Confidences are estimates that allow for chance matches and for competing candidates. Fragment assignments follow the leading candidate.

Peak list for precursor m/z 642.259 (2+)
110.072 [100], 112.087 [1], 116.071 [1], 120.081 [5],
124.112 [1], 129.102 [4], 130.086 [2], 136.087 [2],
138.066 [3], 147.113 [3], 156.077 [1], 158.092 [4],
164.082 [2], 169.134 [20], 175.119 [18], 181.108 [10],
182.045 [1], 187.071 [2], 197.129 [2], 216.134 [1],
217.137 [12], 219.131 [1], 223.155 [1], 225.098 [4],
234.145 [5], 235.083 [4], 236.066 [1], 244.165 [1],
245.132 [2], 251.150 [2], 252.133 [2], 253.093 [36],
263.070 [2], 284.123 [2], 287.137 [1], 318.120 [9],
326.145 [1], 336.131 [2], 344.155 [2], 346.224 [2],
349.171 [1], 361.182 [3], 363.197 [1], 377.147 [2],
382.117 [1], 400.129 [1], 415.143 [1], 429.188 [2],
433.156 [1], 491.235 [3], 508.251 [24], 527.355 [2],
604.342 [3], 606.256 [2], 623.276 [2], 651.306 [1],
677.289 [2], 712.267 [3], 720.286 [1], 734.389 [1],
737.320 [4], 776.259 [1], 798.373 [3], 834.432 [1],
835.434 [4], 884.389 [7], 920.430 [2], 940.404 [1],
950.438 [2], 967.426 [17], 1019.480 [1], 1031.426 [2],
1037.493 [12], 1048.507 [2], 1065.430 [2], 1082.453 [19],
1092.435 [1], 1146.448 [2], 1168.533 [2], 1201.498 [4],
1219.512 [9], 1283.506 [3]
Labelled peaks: y1 (175.119); y3 (361.182); y4 (508.251); y5 (623.276); y6 (737.320); y7 (884.389); y8 (1031.426); y9 (1146.448); b2 (253.093); b3 (400.129); b6 (776.259); y1-NH3 (158.092); y2-NH3 (287.137); y3-NH3 (344.155); y5-NH3 (606.256); y8-CH4SO (967.426); y9-CH4SO (1082.453); b2-H2O (235.083); b3-CH4SO (336.131); b3-H2O (382.117); b6-CH4SO (712.267); a2 (225.098); prec (1283.506); int GE (187.071); int DM[Oxidation] (263.070); int FND (377.147); H immonium (110.072); R-NH3 immonium (112.087); F immonium (120.081)
Possible identities:
- HDM[Oxidation]FNDFGER - near certain
Molecular formula: C54H74N16O19S | Calculated monoisotopic mass: 1282.5037 Da | Intensity explained: 63% | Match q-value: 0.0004

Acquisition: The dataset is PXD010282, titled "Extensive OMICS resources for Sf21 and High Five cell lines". Organisms in this study: Spodoptera frugiperda and Trichoplusia ni. Recorded for this sample: strain: Sf21; material: cells; extract: tryptic peptides, high pH reversed-phase prefractionated; method: MaxQuant Andromeda peak list, HCD FTMS. Protein digestion was performed with trypsin. Fragment peaks have been charge-reduced to 1+ wherever their charge could be determined.